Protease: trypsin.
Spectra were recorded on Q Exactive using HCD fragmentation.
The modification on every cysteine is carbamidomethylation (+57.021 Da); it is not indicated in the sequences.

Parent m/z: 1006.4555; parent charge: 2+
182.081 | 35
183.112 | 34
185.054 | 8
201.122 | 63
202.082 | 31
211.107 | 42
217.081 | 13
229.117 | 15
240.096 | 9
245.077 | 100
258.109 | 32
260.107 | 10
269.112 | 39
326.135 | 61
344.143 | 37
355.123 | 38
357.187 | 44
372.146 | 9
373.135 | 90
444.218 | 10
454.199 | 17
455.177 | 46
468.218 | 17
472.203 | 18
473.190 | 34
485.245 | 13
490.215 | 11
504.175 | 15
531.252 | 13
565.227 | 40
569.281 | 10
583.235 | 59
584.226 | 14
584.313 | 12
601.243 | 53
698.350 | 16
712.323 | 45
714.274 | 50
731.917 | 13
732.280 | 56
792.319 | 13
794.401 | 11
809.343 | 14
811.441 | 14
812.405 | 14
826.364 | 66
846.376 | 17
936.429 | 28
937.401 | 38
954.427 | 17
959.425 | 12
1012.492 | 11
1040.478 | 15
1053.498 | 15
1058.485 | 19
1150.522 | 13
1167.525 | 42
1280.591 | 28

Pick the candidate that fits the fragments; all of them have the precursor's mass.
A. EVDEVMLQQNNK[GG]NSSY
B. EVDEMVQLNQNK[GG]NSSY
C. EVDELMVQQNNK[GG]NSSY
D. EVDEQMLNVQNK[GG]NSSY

D.

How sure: 99%
Peaks accounted for: 245.077 = internal DE, 373.135 = internal DEQ, 826.364 = y6, 201.122 = a2, 326.135 = b3-H2O, 583.235 = b5-H2O, 732.280 = b6, 601.243 = b5, 714.274 = b6-H2O, 455.177 = b4-H2O, 712.323 = y5, 357.187 = internal NK[GG], 211.107 = b2-H2O, 1167.525 = y9, 269.112 = y2, 937.401 = y7-NH3, 355.123 = internal DEQ-H2O, 344.143 = b3, 182.081 = y1, 473.190 = b4, 258.109 = internal EQ, 202.082 = internal NS, 936.429 = y7-H2O, 1058.485 = b9, 472.203 = internal VDEQ, 954.427 = y7, 504.175 = internal DEQM, 229.117 = b2, 1053.498 = y8, 1040.478 = b9-H2O, 584.226 = b5-NH3, 809.343 = y6-NH3, 485.245 = internal QNK[GG], 1150.522 = y9-NH3, 531.252 = internal K[GG]NSS, 217.081 = internal DE-CO, 959.425 = b8, 584.313 = internal VQNK[GG], 444.218 = internal K[GG]NS, 260.107 = internal QM, 240.096 = internal EQ-H2O